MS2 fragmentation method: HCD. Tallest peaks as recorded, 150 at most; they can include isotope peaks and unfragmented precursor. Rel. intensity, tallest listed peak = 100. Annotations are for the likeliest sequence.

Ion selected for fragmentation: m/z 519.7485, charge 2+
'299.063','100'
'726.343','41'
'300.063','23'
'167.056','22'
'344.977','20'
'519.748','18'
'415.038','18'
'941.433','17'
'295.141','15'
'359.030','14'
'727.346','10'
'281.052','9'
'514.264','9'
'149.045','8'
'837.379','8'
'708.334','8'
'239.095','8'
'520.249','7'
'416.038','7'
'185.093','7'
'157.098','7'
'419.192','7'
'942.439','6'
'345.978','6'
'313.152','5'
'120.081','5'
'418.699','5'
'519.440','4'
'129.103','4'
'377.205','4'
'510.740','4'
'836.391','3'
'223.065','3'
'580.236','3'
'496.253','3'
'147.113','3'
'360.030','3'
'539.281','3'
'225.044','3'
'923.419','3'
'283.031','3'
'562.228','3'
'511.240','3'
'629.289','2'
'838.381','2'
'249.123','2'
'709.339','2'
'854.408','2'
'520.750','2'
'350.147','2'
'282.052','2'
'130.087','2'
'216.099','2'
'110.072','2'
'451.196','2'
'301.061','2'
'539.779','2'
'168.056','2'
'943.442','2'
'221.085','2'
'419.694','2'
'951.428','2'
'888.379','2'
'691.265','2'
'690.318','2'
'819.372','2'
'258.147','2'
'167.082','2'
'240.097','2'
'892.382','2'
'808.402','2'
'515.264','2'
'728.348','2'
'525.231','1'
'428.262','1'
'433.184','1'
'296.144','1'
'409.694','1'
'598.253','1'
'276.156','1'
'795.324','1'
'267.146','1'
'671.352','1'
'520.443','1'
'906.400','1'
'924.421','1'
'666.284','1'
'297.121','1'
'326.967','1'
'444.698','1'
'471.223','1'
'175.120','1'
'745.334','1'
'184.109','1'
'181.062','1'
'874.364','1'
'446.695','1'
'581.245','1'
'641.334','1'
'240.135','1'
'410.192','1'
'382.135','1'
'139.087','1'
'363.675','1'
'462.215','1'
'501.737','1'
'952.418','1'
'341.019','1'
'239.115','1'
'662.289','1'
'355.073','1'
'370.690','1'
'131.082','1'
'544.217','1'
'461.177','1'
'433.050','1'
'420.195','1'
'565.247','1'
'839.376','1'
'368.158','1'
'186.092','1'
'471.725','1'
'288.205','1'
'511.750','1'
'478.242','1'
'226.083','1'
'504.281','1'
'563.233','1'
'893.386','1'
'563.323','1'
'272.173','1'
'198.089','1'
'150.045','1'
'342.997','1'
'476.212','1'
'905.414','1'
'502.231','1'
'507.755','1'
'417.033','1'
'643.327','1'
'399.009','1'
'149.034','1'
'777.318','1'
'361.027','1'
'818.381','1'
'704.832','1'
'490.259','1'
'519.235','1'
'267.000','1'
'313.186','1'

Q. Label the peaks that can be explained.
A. 110.072 = H immonium; 129.103 = y1-H2O; 130.087 = y1-NH3; 147.113 = y1; 157.098 = a2; 167.082 = b2-H2O; 185.093 = b2; 249.123 = y4-NH3²⁺; 258.147 = y2-H2O; 276.156 = y2; 295.141 = b3-H2O; 296.144 = b3-H2O+i; 313.152 = b3; 350.147 = internal PDH; 363.675 = y6²⁺; 368.158 = internal HTE; 377.205 = y3; 418.699 = y7-H2O²⁺; 419.192 = y7-NH3²⁺; 419.694 = y7-NH3²⁺+i; 420.195 = y7-NH3²⁺+2i; 446.695 = b8²⁺; 451.196 = internal PDHT; 462.215 = y8-H2O²⁺; 471.223 = y8²⁺; 471.725 = y8²⁺+i; 496.253 = y4-H2O; 510.740 = parent-H2O²⁺; 511.240 = parent-H2O²⁺+i; 514.264 = y4; 515.264 = y4+i; 519.748 = parent²⁺; 520.249 = parent²⁺+i; 520.750 = parent²⁺+2i; 525.231 = b5; 580.236 = internal PDHTE; 629.289 = y5; 662.289 = b6; 708.334 = y6-H2O; 709.339 = y6-H2O+i; 726.343 = y6; 727.346 = y6+i; 728.348 = y6+2i; 745.334 = b7-H2O; 836.391 = y7-H2O; 837.379 = y7-NH3; 838.381 = y7-NH3+i; 839.376 = y7-NH3+2i; 854.408 = y7; 874.364 = b8-H2O; 892.382 = b8; 893.386 = b8+i; 923.419 = y8-H2O; 924.421 = y8-H2O+i; 941.433 = y8; 942.439 = y8+i; 943.442 = y8+2i

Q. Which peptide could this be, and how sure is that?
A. PSQPDHTEK [99%]

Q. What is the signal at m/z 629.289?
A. The ion observed at m/z 629.289 is y5. It represents the last 5 residues (DHTEK), charge 1+.